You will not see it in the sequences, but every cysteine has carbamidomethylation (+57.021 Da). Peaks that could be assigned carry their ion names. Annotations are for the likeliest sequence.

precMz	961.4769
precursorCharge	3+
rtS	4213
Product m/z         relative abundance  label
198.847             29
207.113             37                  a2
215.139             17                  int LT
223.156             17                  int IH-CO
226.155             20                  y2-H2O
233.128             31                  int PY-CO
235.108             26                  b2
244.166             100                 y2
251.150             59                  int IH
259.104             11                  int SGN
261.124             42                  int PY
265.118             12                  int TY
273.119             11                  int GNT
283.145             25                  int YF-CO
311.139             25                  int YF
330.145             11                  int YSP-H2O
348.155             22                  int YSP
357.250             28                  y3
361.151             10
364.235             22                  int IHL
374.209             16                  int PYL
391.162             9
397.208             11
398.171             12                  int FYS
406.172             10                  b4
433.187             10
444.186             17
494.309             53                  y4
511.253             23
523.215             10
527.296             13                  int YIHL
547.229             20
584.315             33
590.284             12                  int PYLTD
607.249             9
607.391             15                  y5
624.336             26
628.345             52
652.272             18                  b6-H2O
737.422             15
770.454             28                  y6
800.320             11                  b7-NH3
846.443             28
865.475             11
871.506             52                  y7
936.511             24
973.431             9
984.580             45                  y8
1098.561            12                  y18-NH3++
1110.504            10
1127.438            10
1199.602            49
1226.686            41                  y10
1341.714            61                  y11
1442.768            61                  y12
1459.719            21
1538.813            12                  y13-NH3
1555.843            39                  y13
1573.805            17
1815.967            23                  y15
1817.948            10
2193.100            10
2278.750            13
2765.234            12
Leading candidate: FSGNTYFYSPYLTDNQLTYIHLPK
Probability: 0.99
Also possible: none close
Modified residues: none; Elemental formula: C137H192N30O39; Theoretical neutral mass: 2881.3963 Da; Mass error: +4.4 ppm; Bond coverage: 14 of 23; Taxon: Schistosoma mansoni; Observed mass: 2881.409 Da

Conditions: In terms of species, the sample is from Schistosoma mansoni. Experimental condition: material: esophageal fragment; time: adult, 45 days after mouse infection. Proteins were cut into peptides with trypsin.